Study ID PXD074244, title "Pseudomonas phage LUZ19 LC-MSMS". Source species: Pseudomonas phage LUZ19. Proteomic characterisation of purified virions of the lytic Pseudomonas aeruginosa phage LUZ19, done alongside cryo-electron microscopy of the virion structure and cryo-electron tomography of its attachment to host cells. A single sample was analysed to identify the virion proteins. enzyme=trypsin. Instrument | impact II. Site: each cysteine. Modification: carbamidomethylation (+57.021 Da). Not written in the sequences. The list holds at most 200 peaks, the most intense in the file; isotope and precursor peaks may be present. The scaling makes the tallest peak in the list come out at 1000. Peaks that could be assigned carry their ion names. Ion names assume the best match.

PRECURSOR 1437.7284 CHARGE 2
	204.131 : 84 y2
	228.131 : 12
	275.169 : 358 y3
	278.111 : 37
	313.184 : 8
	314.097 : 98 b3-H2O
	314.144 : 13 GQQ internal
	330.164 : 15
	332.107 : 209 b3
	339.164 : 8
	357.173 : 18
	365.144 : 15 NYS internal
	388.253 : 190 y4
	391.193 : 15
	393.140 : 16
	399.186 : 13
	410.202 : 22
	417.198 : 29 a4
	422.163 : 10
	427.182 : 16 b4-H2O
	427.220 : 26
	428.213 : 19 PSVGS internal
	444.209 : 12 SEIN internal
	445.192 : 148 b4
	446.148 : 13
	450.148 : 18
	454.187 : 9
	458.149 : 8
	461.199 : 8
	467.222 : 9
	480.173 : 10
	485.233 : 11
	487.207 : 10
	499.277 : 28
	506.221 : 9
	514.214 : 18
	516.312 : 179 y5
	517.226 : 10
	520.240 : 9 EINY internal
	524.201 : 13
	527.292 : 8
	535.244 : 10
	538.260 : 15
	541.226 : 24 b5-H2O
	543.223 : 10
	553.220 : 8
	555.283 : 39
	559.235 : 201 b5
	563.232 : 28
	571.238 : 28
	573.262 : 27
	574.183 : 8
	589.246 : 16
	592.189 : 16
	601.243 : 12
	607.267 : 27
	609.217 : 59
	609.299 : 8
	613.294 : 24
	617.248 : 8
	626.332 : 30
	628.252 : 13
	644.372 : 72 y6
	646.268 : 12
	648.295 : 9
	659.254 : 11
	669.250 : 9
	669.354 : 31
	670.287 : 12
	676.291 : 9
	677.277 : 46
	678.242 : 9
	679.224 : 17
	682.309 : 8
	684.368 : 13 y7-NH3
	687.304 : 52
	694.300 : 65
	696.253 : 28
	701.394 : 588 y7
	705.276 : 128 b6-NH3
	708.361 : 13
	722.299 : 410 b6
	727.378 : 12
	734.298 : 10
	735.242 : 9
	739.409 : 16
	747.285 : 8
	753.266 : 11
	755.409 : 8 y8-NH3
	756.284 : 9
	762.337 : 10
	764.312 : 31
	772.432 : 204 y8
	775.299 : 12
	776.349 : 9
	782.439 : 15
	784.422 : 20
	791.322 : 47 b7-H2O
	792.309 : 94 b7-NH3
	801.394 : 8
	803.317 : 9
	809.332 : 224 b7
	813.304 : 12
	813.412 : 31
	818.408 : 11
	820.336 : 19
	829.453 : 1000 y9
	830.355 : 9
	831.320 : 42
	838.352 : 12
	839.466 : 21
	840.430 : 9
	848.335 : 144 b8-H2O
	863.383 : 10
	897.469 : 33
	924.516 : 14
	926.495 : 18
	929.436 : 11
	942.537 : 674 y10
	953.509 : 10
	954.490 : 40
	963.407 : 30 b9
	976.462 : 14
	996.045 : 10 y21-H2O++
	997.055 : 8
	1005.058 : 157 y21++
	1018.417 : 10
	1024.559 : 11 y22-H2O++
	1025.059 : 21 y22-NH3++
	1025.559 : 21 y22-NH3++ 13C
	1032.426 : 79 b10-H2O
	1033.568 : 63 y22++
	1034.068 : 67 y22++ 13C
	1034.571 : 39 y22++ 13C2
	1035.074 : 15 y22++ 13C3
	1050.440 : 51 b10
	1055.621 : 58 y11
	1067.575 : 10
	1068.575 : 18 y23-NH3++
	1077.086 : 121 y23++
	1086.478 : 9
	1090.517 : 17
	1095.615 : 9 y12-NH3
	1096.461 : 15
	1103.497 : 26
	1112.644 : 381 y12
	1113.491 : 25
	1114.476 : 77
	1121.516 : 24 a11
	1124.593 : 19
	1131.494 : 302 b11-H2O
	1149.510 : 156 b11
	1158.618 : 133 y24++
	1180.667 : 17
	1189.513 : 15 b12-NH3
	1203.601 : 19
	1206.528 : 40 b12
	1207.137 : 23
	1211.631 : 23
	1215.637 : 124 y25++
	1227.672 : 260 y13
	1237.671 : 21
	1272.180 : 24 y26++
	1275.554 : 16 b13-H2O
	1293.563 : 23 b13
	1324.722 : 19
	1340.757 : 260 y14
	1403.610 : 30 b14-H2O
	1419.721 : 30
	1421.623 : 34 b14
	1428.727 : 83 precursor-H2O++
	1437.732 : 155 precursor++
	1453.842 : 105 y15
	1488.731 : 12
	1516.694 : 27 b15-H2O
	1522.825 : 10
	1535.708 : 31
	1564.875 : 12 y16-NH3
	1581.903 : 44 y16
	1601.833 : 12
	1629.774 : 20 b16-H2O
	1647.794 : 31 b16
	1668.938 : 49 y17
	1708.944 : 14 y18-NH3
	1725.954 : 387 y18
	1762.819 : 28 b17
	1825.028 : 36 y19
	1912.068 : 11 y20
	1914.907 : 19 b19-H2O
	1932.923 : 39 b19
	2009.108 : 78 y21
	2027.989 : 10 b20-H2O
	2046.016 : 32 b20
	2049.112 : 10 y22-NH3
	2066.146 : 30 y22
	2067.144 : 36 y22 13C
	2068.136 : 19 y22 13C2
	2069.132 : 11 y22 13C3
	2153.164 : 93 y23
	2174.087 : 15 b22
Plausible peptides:
1. DSEINYSGPSVGSQILDGILGAGQQIAGK: 99%
Modified residues: none | Formula: C123H200N34O45 | Theoretical neutral mass: 2873.4407 Da | Share of listed intensity explained: 82% | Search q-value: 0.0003 | Source protein: Internal virion protein (gp36, A9J7C3) | Protein's organism: Pseudomonas phage | Stretches of unproven order: D1-E3, G28-K29